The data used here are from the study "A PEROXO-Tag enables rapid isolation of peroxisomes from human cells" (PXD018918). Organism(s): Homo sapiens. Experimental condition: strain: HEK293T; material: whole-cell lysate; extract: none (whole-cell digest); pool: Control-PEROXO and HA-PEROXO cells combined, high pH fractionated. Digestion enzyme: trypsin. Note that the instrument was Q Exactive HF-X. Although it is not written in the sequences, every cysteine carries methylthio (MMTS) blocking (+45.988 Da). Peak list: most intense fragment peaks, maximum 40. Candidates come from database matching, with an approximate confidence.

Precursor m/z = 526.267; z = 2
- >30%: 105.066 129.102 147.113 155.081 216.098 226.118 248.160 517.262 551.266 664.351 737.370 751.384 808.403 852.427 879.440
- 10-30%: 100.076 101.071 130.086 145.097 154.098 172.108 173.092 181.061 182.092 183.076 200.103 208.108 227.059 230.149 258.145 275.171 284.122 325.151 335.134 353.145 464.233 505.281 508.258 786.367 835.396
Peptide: QATSISSETK (near certain)
Chemical formula: C42H74N12O19
Theoretical neutral mass: 1050.5193 Da
Backbone bonds with an ion: 7 of 9
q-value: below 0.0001
Measured neutral mass: 1050.519 Da
Order not shown by the fragments: Q1-A2, S7-E8
Peak labels: 101.07 -> a1, 129.10 -> y1-H2O, 130.09 -> y1-NH3, 145.10 -> internal AT-CO, 147.11 -> y1, 155.08 -> internal AT-H2O, 172.11 -> a2, 173.09 -> internal AT, 182.09 -> b2-H2O, 183.08 -> b2-NH3, 200.10 -> b2, 230.15 -> y2-H2O, 248.16 -> y2, 284.12 -> b3-NH3, 464.23 -> y4, 517.26 -> p-H2O++, 551.27 -> y5, 664.35 -> y6, 751.38 -> y7, 786.37 -> b8-H2O, 835.40 -> y8-NH3, 852.43 -> y8